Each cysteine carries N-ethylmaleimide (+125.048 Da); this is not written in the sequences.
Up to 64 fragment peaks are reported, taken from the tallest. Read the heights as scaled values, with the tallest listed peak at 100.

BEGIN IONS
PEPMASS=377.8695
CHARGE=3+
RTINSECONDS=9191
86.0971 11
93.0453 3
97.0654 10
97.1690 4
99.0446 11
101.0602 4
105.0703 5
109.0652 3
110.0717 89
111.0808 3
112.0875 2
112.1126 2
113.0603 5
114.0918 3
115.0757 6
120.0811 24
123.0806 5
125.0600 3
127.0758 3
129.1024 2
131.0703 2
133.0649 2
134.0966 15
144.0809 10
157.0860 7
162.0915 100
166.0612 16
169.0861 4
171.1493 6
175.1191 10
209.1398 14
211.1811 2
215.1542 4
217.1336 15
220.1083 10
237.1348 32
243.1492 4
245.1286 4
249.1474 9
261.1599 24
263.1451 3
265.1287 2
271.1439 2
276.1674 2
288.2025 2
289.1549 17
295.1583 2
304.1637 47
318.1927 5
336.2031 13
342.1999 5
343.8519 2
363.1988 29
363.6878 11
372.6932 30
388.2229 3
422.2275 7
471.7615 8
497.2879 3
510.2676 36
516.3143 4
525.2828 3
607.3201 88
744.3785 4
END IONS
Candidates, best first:
  (ac)-FVVHPFSTR (80%)
Matched peaks:
- 175.1191: y1
- 276.1674: y2
- 363.1988: y3
- 510.2676: y4
- 607.3201: y5
- 304.1637: y5++
- 744.3785: y6
- 372.6932: y6++
- 422.2275: y7++
- 471.7615: y8++
- 289.1549: b2
- 388.2229: b3
- 525.2828: b4
- 263.1451: b4++
- 295.1583: y5-H2O++
- 363.6878: y6-H2O++
- 271.1439: b2-H2O
- 162.0915: a1
- 261.1599: a2
- 497.2879: a4
- 209.1398: VH-CO internal
- 217.1336: PF-CO internal
- 237.1348: VH internal
- 245.1286: PF internal
- 336.2031: VVH internal
- 110.0717: imm(H)
- 112.0875: imm(R-NH3)
- 120.0811: imm(F)

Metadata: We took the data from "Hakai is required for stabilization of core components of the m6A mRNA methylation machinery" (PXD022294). Source species: Drosophila melanogaster. Sample details: strain: S2R+; material: cells; genotype: control knockdown (lacZ dsRNA). Proteins were digested with trypsin. The fragmentation method was HCD, and the measurements were made on Q Exactive Plus.